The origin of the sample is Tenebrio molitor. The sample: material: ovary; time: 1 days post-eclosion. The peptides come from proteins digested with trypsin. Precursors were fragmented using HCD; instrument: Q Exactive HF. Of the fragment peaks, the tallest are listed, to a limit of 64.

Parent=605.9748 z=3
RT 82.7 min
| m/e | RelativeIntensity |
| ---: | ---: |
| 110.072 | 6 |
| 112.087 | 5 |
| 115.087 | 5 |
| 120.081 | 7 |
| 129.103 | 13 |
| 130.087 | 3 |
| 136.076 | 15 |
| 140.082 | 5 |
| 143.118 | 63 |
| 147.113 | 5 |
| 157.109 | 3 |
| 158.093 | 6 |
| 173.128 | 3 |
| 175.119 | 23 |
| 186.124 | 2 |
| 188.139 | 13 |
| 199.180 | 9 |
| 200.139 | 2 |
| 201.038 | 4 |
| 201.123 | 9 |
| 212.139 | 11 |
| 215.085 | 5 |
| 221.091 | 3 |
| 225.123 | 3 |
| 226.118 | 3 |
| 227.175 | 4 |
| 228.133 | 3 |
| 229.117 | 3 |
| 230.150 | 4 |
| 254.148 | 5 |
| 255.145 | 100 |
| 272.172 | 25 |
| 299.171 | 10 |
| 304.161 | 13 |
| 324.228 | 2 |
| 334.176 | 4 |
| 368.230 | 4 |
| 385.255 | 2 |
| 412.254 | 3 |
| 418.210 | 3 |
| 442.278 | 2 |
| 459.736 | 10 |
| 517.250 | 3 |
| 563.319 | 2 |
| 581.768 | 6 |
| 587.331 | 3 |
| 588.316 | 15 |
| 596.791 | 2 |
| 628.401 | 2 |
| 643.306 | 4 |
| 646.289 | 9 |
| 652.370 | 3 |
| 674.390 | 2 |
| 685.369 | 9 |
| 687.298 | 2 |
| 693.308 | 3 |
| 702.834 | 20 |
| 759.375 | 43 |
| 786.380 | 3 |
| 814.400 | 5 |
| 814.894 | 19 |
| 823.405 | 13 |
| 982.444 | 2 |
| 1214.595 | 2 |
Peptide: (+57.02)-IQLLEEDLERSEER
ID confidence: probable
Error: +0.9 ppm
Explained intensity: 47%
Backbone bonds with an ion: 9 of 13
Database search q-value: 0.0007
Protein match: Tropomyosin (GEV33_004513, A0A8J6HQ45)
Species: Tenebrio molitor
Explained peaks: {"immonium R-NH3": 112.087, "a1": 143.118, "y1-H2O": 157.109, "y1-NH3": 158.093, "y1": 175.119, "int(LL-CO)": 199.180, "int(DL-CO)": 201.123, "int(LL)": 227.175, "int(DL)": 229.117, "b2": 299.171, "y2": 304.161, "b3": 412.254, "y7++": 459.736, "y8++": 517.250, "y9++": 581.768, "y10++": 646.289, "y11++": 702.834, "y12++": 759.375, "y13-H2O++": 814.400, "y13-NH3++": 814.894, "y13++": 823.405}